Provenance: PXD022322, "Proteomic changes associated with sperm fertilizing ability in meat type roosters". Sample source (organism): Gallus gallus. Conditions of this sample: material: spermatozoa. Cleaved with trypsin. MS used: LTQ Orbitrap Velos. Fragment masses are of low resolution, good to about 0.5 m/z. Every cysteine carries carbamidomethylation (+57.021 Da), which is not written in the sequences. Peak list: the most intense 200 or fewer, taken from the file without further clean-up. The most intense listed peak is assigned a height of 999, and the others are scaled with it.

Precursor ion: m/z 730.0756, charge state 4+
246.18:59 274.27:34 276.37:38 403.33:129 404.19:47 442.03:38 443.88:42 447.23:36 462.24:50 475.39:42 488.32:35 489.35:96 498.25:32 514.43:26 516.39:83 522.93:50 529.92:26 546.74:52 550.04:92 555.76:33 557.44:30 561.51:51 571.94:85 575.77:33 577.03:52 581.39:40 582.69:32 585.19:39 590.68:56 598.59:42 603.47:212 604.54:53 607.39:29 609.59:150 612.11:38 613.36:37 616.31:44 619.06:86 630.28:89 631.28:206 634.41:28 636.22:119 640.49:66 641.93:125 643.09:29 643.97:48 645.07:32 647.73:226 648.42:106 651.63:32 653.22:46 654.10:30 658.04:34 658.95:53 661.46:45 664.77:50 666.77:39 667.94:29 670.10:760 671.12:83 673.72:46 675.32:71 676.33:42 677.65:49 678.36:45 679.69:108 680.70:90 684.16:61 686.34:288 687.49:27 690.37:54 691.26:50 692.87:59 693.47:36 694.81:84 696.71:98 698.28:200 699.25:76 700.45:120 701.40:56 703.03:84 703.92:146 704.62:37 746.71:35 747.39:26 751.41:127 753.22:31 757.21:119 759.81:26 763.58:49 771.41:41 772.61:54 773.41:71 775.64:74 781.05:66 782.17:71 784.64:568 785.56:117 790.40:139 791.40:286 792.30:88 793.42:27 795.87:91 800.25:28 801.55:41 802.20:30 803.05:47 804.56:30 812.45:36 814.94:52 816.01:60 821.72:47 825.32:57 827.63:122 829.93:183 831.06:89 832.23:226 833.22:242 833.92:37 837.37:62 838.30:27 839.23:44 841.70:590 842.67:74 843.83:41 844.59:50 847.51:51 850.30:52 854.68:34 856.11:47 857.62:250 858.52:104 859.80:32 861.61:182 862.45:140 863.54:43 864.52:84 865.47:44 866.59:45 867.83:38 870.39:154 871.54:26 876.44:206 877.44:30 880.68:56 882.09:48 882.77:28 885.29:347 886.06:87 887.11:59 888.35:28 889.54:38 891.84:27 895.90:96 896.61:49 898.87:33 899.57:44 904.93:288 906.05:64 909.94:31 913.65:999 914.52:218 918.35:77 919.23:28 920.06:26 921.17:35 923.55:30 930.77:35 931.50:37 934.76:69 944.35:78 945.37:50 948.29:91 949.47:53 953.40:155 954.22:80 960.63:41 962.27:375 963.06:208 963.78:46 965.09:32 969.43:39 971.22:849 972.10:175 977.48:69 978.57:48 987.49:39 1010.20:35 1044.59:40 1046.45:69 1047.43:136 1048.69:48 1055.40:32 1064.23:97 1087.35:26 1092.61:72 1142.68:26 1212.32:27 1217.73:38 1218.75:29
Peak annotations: 686.34: y6, 1142.68: y10, 571.94: y10(2+), 670.10: y12(2+) +PV, 784.64: y14(2+) +ND, 841.70: y15(2+) +N, 885.29: y16(2+) +S, 913.65: y17(2+) +G, 971.22: y18(2+) +D, 1064.23: y19(2+) +W, 403.33: b3 +CLE, 516.39: b4 +I, 631.28: b5 +D, 791.40: b6 +C, 977.48: b7 +W, 829.93: b14-H2O(2+), 790.40: b13(2+) or b20(3+), 404.19: b3 iso1, 687.49: y6 iso1, 792.30: b6 iso1, 978.57: b7 iso1
Rank 1: CLEIDCWDGSNNDPVVYHGHTLTSK [confident, 99%]
Modified residues: only the fixed ones
Formula: C124H185N35O43S2
Theoretical neutral mass: 2916.2807 Da
Share of listed intensity explained: 32%
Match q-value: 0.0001
From protein: 1-phosphatidylinositol 4,5-bisphosphate phosphodiesterase zeta-1 (PLCZ1, Q2VRL0)
Organism: Gallus gallus